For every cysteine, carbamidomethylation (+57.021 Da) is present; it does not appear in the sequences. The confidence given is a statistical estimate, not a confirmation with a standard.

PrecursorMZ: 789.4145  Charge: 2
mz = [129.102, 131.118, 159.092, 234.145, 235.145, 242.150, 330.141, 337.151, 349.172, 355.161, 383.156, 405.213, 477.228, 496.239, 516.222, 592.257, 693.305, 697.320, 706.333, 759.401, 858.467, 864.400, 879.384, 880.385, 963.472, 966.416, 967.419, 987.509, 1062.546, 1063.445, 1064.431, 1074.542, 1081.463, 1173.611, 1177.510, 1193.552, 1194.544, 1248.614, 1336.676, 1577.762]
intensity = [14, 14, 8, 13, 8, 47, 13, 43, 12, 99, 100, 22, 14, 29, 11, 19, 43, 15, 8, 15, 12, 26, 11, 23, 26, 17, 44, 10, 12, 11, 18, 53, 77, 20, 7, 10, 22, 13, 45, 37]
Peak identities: 759.40 [y6]; 858.47 [y7]; 987.51 [y8]; 1074.54 [y9]; 1173.61 [y10]; 1336.68 [y11]; 242.15 [b2]; 405.21 [b3]
Peptide call: LQYVSEVEIINDR, probability 99%
Modified residues: none
Monoisotopic mass: 1576.8097 Da
Mass error: +3.0 ppm
Explained intensity: 21%
Cleavages seen: 6 of 12
From protein: Protein LSM12 (LSM12, Q3MHD2)
Measured neutral mass: 1576.814 Da
Termini: one end was not made by the enzyme

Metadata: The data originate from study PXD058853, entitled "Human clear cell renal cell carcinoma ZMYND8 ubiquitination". Species: Homo sapiens. Experimental condition: strain: HEK293T; material: cell lysate immunoprecipitate; genotype: overexpression of tagged ZMYND8, ubiquitin and SPOP. The proteins had been digested by trypsin. The peptides were measured on LTQ Orbitrap Elite. Multiply charged fragments may be listed at their singly charged m/z, since the data were charge-deconvoluted.